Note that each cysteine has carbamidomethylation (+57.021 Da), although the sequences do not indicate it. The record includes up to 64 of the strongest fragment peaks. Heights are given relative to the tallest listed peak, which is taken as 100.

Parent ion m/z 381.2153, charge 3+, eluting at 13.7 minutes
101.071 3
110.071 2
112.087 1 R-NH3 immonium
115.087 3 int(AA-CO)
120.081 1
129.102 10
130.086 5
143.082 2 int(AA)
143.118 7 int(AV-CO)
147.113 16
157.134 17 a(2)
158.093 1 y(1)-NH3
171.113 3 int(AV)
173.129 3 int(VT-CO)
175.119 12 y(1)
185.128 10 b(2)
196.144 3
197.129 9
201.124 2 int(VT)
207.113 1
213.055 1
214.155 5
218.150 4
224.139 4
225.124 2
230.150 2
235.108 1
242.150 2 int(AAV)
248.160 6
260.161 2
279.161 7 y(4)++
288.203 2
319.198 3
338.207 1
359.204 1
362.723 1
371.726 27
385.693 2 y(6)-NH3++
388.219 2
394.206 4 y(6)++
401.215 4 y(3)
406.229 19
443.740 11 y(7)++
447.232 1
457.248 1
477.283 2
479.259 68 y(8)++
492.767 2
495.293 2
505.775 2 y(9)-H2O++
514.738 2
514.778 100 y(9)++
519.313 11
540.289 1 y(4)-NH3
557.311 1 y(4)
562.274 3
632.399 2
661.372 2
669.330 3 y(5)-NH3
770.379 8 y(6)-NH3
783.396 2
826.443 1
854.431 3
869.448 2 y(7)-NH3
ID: IAAVTERPER, probability 0.99
Modifications: none
Chemical formula: C48H84N16O16
Mass error: -0.9 ppm
Bonds covered: 7 of 9
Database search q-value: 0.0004
Neutral mass: 1140.624 Da
Order taken from the database: T5-E6, P8-E9

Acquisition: Proteolysis was carried out with trypsin. Instrument and fragmentation method: Orbitrap Exploris 480, HCD.